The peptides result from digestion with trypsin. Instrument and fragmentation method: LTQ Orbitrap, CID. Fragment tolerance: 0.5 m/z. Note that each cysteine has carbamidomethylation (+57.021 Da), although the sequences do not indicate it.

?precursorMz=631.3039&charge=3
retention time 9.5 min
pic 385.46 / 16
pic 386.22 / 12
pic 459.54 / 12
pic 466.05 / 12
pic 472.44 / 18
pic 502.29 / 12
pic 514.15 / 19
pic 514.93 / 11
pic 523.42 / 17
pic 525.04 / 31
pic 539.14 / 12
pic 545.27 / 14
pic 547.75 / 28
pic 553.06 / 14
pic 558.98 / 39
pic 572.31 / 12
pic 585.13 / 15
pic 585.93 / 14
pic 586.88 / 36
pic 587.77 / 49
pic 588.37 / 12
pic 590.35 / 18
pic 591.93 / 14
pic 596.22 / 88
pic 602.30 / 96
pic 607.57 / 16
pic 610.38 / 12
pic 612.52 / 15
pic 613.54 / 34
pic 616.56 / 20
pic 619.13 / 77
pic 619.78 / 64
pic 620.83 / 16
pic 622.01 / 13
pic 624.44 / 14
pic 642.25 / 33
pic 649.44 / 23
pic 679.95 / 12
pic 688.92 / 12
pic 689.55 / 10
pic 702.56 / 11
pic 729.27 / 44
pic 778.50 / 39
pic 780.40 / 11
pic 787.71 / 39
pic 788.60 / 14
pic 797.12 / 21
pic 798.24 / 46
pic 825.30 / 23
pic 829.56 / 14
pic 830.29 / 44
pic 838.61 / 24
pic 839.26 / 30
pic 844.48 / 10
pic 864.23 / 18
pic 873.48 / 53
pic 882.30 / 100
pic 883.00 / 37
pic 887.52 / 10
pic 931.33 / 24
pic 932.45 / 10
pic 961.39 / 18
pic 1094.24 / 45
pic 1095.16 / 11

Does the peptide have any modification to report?
No modification to report.

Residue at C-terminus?
S, serine.

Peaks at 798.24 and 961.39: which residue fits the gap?
Gap of 163.15 observed, consistent with residue mass 163.06 for tyrosine (Y).

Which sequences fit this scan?
KSTGNNPVYTTSGERGHS (firm, 99%)

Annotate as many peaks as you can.
882.30 -> y17^2+ | 602.30 -> b6 | 596.22 -> b17^3+ | 798.24 -> b8 | 830.29 -> y8 | 729.27 -> y7 | 642.25 -> y6 | 839.26 -> y16^2+ | 547.75 -> y10^2+ | 931.33 -> y9 | 825.30 -> b16^2+ | 797.12 -> b15^2+ | 961.39 -> b9 | 585.13 -> y5 | 466.05 -> y9^2+ | 932.45 -> y9 M+1

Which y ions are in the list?
y5, y6, y7, y8, y9, y10, y16 and y17.